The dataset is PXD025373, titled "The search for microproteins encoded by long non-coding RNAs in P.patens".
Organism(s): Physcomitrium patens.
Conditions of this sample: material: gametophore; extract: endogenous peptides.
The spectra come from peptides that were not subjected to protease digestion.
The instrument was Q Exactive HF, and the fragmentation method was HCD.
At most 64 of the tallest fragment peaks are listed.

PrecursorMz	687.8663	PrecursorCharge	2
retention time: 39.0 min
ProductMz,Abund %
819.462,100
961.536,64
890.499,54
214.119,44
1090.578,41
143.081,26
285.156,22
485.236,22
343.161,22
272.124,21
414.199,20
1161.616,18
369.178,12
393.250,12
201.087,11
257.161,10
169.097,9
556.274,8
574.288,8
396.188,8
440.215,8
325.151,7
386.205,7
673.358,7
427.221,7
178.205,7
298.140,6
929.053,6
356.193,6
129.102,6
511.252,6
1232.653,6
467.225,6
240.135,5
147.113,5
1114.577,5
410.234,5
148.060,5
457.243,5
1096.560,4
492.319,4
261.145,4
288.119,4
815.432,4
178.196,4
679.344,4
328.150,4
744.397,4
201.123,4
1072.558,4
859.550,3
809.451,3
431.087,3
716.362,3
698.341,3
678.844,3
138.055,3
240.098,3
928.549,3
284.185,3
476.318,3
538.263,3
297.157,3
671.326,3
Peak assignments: 147.113 = y1 | 393.250 = y3 | 492.319 = y4 | 819.462 = y7 | 410.234 = y7^2 | 890.499 = y8 | 961.536 = y9 | 1090.578 = y10 | 1161.616 = y11 | 1232.653 = y12 | 143.081 = b2 | 214.119 = b3 | 285.156 = b4 | 414.199 = b5 | 485.236 = b6 | 556.274 = b7 | 129.102 = y1-H2O | 396.188 = b5-H2O | 467.225 = b6-H2O | 538.263 = b7-H2O | 257.161 = a4 | 386.205 = a5 | 457.243 = a6 | 169.097 = internal AP | 201.087 = internal AE | 240.135 = internal AAP | 272.124 = internal AAE | 328.150 = internal PTE | 343.161 = internal AAAE | 369.178 = internal EAAP | 427.221 = internal PTEV | 574.288 = internal PTEVF | 673.358 = internal PTEVFV
Hits:
1) AAAAEAAPTEVFVK, probability 99%
Precursor mass error: -0.8 ppm
Protein match: DHAR class glutathione S-transferase (DHAR1, K9Y386)
Observed mass: 1373.718 Da